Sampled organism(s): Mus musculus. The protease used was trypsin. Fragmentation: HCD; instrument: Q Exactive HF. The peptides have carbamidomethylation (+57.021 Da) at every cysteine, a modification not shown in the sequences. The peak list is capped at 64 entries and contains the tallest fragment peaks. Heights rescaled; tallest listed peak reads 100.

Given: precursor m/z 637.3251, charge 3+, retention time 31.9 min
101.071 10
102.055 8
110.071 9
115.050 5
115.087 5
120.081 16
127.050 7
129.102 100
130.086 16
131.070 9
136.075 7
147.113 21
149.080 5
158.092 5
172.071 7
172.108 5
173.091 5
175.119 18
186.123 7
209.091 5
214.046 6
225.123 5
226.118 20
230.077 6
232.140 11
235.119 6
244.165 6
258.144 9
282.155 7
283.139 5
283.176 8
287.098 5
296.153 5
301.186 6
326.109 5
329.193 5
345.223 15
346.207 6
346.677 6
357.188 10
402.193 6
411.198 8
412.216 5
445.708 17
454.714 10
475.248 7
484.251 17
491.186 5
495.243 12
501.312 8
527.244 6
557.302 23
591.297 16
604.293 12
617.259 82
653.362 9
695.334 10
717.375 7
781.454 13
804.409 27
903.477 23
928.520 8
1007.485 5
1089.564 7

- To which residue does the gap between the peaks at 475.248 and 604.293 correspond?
  Observed 129.045, residue mass 129.043, matched to glutamate (E).

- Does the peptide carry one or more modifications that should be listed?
  Negative.

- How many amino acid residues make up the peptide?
  17 residues.

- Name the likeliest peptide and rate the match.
  AREPHTESVVSIEEAQK - very high, 99%

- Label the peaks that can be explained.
  129.102 [y1-H2O], 804.409 [y7], 903.477 [y8], 147.113 [y1], 445.708 [b8-H2O^2], 130.086 [y1-NH3], 591.297 [b5], 495.243 [b9-H2O^2], 604.293 [y5], 357.188 [b3], 454.714 [b8^2], 101.071 [immonium Q], 258.144 [y2-NH3], 110.071 [immonium H], 102.055 [immonium E], 411.198 [b7^2], 717.375 [y6], 475.248 [y4], 346.207 [y3], 402.193 [b7-H2O^2], 346.677 [b6^2], 1007.485 [b9], 296.153 [b5^2], 329.193 [a3]

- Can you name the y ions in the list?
  y1, y3, y4, y5, y6, y7 and y8.

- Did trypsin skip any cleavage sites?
  n = 1; after R2.

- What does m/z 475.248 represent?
  For m/z 475.248, the assignment is y4: the last 4 residues (EAQK), charge 1+.

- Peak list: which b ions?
  b3, b5, b6, b7, b8 and b9.